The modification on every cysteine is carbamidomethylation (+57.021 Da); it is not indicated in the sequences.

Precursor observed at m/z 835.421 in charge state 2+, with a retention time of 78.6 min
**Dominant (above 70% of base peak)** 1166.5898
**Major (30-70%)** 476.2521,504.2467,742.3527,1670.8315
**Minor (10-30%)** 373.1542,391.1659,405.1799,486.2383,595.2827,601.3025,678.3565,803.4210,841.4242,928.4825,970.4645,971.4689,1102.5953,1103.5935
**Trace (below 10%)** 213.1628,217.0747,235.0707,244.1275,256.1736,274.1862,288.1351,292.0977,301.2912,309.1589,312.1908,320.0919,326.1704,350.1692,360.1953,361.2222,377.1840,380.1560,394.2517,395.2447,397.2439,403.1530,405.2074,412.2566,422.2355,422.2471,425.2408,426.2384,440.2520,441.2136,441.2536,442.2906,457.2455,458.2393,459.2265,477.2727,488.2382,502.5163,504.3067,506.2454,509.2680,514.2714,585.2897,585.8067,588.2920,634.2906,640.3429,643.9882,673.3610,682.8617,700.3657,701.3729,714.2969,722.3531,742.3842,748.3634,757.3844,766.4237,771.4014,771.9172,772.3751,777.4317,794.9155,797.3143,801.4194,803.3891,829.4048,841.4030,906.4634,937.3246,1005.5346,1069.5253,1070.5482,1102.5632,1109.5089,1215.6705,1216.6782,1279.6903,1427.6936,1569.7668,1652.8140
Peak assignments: 1166.5898 = y10, 476.2521 = a5, 504.2467 = b5, 742.3527 = y6, 391.1659 = b4, 373.1542 = b4-18, 405.1799 = int GSM[+15.9949]L, 841.4242 = y7, 803.4210 = parent-64(2+), 595.2827 = y5, 970.4645 = y8, 1103.5935 = y10-64+i, 678.3565 = y6-64, 928.4825 = b9, 601.3025 = b6, 1102.5953 = y10-64, 486.2383 = b5-18, 361.2222 = y3, 292.0977 = int GSM[+15.9949], 326.1704 = int PVE, 829.4048 = b8, 640.3429 = y11(2+), 700.3657 = b7, 425.2408 = int PVEV, 1279.6903 = y11, 1069.5253 = y9, 906.4634 = y8-64, 244.1275 = b3, 274.1862 = y2, 748.3634 = y13-18(2+), 801.4194 = a8, 1216.6782 = y11-64+i, 1005.5346 = y9-64, 757.3844 = y13(2+), 457.2455 = int M[+15.9949]LPV, 440.2520 = b5-64, 1215.6705 = y11-64
Likeliest peptide: VGSM[+15.9949]LPVEVFSM[+15.9949]SVR - confident, 99%
Mods: oxidation on M4 and oxidation on M12 | Molecular formula: C72H120N18O23S2 | Monoisotopic mass: 1668.8215 Da | Intensity explained: 67% | Backbone bonds with an ion: 11 of 14 | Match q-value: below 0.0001 | Protein match: NADPH-dependent 1-acyldihydroxyacetone phosphate reductase (ayr1, Q09851) | Location: 265-279 | Protein's organism: Schizosaccharomyces pombe | Residues whose order the peaks leave open: V1-G2, S11-M12, V14-R15

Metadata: Sampled organism(s): Schizosaccharomyces pombe 927. Anti-cMyc immunoprecipitation from mitochondria (Mg2+), short SDS-PAGE migration, Coomassie staining, in-gel trypsin digestion; nanoElute C18 Aurora column 100 min gradient, timsTOF Pro PASEF DDA, m/z 100-1700. Sample details: material: mitochondria; extract: anti-cMyc immunoprecipitate. The proteins underwent trypsin digestion. Instrument for these spectra: timsTOF Pro.